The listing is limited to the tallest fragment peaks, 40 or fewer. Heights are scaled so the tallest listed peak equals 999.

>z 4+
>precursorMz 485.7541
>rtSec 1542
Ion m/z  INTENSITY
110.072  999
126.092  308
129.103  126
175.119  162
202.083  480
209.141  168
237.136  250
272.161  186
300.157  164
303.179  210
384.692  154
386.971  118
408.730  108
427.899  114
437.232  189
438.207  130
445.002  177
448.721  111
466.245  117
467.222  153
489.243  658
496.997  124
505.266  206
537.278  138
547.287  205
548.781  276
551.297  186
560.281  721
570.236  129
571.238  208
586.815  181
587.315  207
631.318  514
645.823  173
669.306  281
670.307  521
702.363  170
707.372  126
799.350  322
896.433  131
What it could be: {"SNVHVIGHSLGAHAAGEAGR": "99%"}
Modifications: none
Formula: C81H130N30O26
Intensity explained: 68%
Backbone bonds with an ion: 15 of 19
Neutral mass: 1938.987 Da
Order taken from the database: S1-N2, G7-H8, G16-E17, A18-G19
Explained peaks:
110.07 → imm H
175.12 → y1
202.08 → b2
209.14 → int VH-CO
237.14 → int VH
303.18 → y3
384.69 → y8^2
437.23 → b13^3
438.21 → b4
448.72 → y10^2
466.25 → b9^2
489.24 → y5
505.27 → y11^2
537.28 → b5
547.29 → y17^3
548.78 → y12^2
551.30 → b11^2
560.28 → y6
586.82 → b12^2
587.32 → b12^2 13C
631.32 → y7
645.82 → y14^2
702.36 → y15^2
896.43 → y10

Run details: Taxon: Homo sapiens. The data were collected using HCD fragmentation.